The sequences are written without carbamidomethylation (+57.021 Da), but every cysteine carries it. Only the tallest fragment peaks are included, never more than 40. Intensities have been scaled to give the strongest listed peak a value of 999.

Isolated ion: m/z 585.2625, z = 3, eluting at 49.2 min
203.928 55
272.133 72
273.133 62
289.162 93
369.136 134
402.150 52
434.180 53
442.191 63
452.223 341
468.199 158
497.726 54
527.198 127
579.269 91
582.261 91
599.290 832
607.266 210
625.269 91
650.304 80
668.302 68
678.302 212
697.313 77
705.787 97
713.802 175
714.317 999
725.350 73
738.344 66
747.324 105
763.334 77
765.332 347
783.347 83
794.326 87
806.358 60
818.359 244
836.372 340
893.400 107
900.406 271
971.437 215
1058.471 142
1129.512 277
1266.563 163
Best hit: EVVCHASAWDFYNR
Posterior probability: 0.99
Alternative assignments: n/a
Modified residues: only the fixed ones
Elemental formula: C78H108N22O23S
Error: -1.2 ppm
Intensity explained: 79%
Bond coverage: 11 of 13
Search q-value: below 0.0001
Measured neutral mass: 1752.766 Da
Residues the ladder does not order: E1-V2, N13-R14
Identified fragments:
- 289.162: y2
- 452.223: y3
- 599.290: y4
- 714.317: y5
- 900.406: y6
- 971.437: y7
- 1058.471: y8
- 1129.512: y9
- 1266.563: y10
- 713.802: y11^2+
- 763.334: y12^2+
- 625.269: b5
- 783.347: b7
- 272.133: y2-17
- 582.261: y4-17
- 442.191: y6-17^2+
- 607.266: b5-18
- 678.302: b6-18
- 765.332: b7-18
- 836.372: b8-18
- 579.269: p-18^3+
- 369.136: int(CHA)
- 468.199: int(VCHA)

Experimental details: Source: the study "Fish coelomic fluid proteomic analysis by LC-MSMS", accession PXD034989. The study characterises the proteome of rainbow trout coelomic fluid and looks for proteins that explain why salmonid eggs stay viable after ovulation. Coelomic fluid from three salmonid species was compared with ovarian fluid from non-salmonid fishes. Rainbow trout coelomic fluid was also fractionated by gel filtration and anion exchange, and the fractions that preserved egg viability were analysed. enzyme=trypsin. Note that the instrument was timsTOF Pro.